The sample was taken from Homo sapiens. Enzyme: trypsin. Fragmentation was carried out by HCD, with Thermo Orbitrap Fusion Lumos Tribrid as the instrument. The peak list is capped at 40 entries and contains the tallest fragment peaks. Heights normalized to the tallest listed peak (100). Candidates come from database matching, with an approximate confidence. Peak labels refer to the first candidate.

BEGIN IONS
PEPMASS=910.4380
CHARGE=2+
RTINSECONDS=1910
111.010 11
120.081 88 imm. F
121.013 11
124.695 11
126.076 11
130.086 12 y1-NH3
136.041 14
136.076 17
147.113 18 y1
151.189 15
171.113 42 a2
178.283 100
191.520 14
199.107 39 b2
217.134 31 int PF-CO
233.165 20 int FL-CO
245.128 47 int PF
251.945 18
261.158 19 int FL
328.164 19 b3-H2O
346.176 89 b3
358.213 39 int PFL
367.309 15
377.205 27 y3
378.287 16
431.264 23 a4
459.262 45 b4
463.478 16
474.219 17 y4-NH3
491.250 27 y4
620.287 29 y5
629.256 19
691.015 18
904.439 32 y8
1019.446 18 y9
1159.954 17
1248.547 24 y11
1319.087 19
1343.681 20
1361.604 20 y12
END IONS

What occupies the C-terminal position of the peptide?
Lysine [K].

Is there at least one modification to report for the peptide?
No reportable modification.

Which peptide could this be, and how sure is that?
TPFLIDNDGNIENTEK - secure, 99%

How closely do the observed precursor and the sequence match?
That is an error of -1.2 ppm, since the calculated m/z is 910.4391.